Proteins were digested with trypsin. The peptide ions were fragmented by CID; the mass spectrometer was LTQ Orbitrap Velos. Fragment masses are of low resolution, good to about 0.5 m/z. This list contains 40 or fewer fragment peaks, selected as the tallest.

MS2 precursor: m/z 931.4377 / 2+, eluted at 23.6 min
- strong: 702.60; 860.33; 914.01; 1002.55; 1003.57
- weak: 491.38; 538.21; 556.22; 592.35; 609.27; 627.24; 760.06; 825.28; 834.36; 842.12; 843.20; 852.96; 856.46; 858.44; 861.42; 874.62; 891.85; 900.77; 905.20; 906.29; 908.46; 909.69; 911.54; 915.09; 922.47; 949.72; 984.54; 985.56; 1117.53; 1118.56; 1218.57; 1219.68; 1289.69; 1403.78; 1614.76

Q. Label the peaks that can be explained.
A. 491.38 y4; 592.35 y5 +T; 834.36 y7 +NK; 1002.55 y9 +PA; 1117.53 y10 +D; 1218.57 y11 +T; 1289.69 y12 +A; 1403.78 y13 +N; 702.60 y13^2; 760.06 y14^2 +D; 874.62 y17^2 +ASA; 860.33 b10; 1614.76 b17; 858.44 b18^2 +T; 984.54 y9-H2O; 556.22 b7-NH3; 627.24 b8-NH3; 922.47 p-H2O^2; 861.42 b10+i; 1003.57 y9+i; 1118.56 y10+i

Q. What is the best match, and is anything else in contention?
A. GGASADNATDPANKTGWTK, confident

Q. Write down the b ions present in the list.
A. b10, b17 and b18.

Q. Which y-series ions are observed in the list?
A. y4, y5, y7, y9, y10, y11, y12, y13, y14 and y17.